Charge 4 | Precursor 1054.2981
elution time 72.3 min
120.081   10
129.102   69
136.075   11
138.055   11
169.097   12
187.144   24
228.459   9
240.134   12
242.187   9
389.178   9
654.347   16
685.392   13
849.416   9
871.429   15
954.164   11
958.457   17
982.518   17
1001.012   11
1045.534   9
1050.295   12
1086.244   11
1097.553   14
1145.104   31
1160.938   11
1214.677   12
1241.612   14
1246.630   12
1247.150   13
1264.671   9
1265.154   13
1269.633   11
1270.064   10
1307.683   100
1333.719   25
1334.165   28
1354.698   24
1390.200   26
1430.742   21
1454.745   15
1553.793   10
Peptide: TIGYEGIHSPSVLPSGGEESRSPSLQLKPLDSSVLQFSSK
Assignment confidence: very likely, 90%
Modified residues: none | Chemical formula: C185H297N49O63 | Precursor mass error: +2.1 ppm | Share of listed intensity explained: 60% | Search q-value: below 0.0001 | Source protein: MORC family CW-type zinc finger protein 4 (MORC4, Q8TE76) | Location: 524-563 | Protein's organism: Homo sapiens | Measured neutral mass: 4213.163 Da
What each peak is: 982.518: y9, 1097.553: y10, 1307.683: y12, 654.347: y12^2, 1430.742: y27^2, 954.164: y27^3, 1086.244: y31^3, 1160.938: y33^3, 871.429: b8, 958.457: b9, 1241.612: b12, 1354.698: b13, 1269.633: b25^2, 1390.200: b27^2, 129.102: y1-H2O, 187.144: a2, 242.187: LK internal, 120.081: F immonium, 136.075: Y immonium

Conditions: The sample derives from Homo sapiens. The sample: strain: HEK-293T; material: nuclear extract; extract: mNeonGreen-Trap immunoprecipitation. The peptides result from digestion with trypsin. Precursors were fragmented using HCD; instrument: Orbitrap Exploris 480.